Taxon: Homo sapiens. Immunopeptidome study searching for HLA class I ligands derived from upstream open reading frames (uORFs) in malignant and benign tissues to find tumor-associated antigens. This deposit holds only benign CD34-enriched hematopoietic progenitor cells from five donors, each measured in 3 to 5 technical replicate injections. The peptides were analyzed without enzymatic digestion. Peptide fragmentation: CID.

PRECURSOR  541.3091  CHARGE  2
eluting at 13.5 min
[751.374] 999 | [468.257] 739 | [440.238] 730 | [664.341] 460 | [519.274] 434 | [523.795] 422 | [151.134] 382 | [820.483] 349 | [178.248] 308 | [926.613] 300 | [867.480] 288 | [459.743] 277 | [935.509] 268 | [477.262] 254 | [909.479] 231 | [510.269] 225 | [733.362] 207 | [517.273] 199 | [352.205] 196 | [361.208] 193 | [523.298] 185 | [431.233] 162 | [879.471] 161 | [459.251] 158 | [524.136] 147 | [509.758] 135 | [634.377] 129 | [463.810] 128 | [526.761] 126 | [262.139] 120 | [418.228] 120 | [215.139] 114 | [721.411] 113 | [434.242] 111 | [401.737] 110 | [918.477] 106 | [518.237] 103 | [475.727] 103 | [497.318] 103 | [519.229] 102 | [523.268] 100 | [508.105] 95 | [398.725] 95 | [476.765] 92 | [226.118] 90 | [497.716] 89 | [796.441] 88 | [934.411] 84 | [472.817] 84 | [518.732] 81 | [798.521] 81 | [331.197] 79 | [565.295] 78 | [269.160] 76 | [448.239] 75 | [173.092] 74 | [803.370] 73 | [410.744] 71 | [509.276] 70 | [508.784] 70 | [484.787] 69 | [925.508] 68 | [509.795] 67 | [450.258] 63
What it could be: {"RILNHSVDK": "weak, 60%", "RIINHSVDK": "very weak, 35%"}
I/L variants: identical fragment masses.
Precursor neutral mass: 1080.604 Da
Fragment assignments (top candidate):
262.139 → y2
352.205 → b6-18(2+)
361.208 → y3
401.737 → b7-18(2+)
410.744 → b7(2+)
448.239 → y4
459.251 → b8-18(2+)
459.743 → b8-17(2+)
468.257 → b8(2+)
497.318 → b4
634.377 → b5
721.411 → b6
820.483 → b7
918.477 → b8-17
925.508 → y8
935.509 → b8